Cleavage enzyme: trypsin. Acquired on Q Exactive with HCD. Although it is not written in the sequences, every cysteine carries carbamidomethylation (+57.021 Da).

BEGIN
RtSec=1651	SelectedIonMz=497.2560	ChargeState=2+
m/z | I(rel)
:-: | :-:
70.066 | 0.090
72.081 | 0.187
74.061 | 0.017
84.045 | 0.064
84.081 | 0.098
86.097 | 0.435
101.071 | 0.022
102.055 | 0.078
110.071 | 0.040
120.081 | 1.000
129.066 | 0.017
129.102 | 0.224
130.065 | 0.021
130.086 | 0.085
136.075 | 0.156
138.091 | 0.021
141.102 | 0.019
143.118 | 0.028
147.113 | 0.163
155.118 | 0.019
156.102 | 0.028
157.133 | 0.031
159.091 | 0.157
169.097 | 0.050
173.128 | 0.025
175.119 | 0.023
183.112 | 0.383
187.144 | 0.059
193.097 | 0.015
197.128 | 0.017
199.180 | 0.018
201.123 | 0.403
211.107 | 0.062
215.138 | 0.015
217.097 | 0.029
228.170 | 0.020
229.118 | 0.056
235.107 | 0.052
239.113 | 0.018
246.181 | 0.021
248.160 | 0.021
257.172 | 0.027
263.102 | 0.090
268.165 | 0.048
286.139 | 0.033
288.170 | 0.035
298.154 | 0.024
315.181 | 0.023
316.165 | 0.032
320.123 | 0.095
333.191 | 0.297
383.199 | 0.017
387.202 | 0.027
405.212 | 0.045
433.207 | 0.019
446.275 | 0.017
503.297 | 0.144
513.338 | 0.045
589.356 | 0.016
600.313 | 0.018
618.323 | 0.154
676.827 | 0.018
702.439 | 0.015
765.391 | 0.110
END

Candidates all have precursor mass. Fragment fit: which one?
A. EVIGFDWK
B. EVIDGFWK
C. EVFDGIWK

Answer C: EVFDGIWK. The b and y ion matches total 5 for A, 5 for B and 8 for C.

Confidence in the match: 0.99
Peak identities:
- Imm-V, 72.081
- Imm-E-H2O, 84.045
- Imm-K-NH3, 84.081
- Imm-L/I, 86.097
- a1, 102.055
- Imm-F, 120.081
- y1-H2O, 129.102
- y1-NH3, 130.086
- y1, 147.113
- Imm-W, 159.091
- a2, 201.123
- b2-H2O, 211.107
- b2, 229.118
- internal-FD-CO, 235.107
- internal-FD, 263.102
- internal-DGI, 286.139
- y2-H2O, 315.181
- y2-NH3, 316.165
- internal-FDG, 320.123
- y2, 333.191
- y6 2+, 383.199
- internal-FDGI, 433.207
- y3, 446.275
- y4, 503.297
- y5-H2O, 600.313
- y5, 618.323
- y6, 765.391